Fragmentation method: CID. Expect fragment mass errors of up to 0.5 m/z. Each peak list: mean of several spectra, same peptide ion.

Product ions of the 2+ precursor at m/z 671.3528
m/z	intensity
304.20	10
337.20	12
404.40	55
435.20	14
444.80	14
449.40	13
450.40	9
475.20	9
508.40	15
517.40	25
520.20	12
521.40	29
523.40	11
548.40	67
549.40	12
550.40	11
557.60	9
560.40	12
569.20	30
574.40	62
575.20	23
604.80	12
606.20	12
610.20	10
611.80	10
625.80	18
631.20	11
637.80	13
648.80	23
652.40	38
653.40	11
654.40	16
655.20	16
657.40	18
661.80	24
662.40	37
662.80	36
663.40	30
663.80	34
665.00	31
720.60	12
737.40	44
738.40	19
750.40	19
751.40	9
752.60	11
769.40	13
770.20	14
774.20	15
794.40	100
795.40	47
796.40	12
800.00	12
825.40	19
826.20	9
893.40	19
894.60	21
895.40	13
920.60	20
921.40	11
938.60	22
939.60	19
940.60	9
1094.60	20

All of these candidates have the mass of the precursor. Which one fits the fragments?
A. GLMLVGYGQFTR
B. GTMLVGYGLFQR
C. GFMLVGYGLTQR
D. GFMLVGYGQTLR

Answer: C
Tally of matched b and y ions: 0 for A, 2 for B, 11 for C and 9 for D.

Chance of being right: 0.99
Matched peaks: {"794.40": "y7", "548.40": "b5", "574.40": "y5", "404.40": "y3", "795.40": "y7 isotope", "737.40": "y6", "662.40": "p-H2O(2+)", "517.40": "y4", "938.60": "b9", "920.60": "b9-H2O", "825.40": "b8", "738.40": "y6 isotope", "750.40": "b7-H2O", "893.40": "y8", "449.40": "b4", "549.40": "b5 isotope", "921.40": "b9-H2O isotope", "751.40": "b7-H2O isotope"}